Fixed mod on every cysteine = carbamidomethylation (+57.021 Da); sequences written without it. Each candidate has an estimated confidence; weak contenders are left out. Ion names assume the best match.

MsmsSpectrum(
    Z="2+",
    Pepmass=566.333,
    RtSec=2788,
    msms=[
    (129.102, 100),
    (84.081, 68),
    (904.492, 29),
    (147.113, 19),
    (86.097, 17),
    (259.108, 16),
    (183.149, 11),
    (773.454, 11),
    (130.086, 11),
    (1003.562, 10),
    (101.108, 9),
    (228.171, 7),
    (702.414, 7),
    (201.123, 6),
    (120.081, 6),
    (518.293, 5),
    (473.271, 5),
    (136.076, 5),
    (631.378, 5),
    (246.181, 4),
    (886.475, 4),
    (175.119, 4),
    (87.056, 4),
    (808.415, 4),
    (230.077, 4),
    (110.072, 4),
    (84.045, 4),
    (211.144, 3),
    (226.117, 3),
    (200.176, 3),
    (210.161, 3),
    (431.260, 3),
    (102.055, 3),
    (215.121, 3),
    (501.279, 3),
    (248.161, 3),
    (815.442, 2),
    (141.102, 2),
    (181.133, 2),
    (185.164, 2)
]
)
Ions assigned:
ion	m/z
Imm-K-NH3	84.081
Imm-L/I	86.097
Imm-N	87.056
a1	101.108
y1-H2O	129.102
y1-NH3	130.086
y1	147.113
a2	200.176
b2-H2O	210.161
b2-NH3	211.144
b2	228.171
y2	246.181
y4	431.260
b5	501.279
y5	518.293
y6	631.378
y7	702.414
y8	773.454
b8	815.442
b9	886.475
y9	904.492
y10	1003.562
Suggested sequence: KVMAALSNAVK
Estimated probability: 99%
Other possibilities: -
Modifications: none; Molecular formula: C49H90N14O14S; Theoretical neutral mass: 1130.6482 Da; Matched intensity: 79%; Bonds covered: 10 of 10; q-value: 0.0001; Protein: Hemoglobin alpha, subunit D (HBAD, A0A674HCY7); Protein positions: 61-71; Taxon: Taeniopygia guttata

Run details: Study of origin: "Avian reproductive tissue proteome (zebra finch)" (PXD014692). Source species: Taeniopygia guttata. Conditions of this sample: run type: fraction series; extract: RIPA buffer protein extract, SDS-PAGE in-gel tryptic digest. The digesting enzyme was trypsin. Data were collected with HCD fragmentation on Q Exactive.